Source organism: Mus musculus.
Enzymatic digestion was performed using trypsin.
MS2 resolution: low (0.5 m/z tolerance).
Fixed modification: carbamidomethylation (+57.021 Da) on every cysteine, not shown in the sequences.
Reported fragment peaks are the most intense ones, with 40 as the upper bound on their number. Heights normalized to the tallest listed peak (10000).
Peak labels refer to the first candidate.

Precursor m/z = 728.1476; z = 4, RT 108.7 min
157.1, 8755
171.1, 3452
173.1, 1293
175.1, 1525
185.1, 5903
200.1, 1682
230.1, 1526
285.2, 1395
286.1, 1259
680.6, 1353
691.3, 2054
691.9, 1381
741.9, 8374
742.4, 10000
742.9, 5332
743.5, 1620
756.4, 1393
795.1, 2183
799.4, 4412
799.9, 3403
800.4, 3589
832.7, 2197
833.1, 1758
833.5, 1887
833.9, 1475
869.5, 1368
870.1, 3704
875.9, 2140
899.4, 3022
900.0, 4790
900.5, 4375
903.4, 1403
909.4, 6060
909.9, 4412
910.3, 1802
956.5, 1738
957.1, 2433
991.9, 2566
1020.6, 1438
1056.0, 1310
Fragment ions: y1 (175.1) | y12++ (691.3) | y13++ (742.4) | y14++ (799.9) | y16++ (899.4) | y18++ (1020.6) | y18+++ (680.6) | y23+++ (833.1) | y25+++ (909.4) | b2 (185.1) | b19++ (991.9) | a2 or y1-H2O (157.1) | b20++ or y19++ (1056.0)
Best match: ALTQDDGVAKLSIN(+0.98)TPNSRQPLTITVR, probability 35%; else ALTQDDGVAKLSINTPNSR(+0.98)QPLTITVR, probability 25%; else ALTQDDGVAKLSINTPN(+0.98)SRQPLTITVR, probability 10%; else ALTQDDGVAKLSINTPNSRQ(+0.98)PLTITVR, probability 5%; else something else, probability 25%
The doubt is over which residue is modified.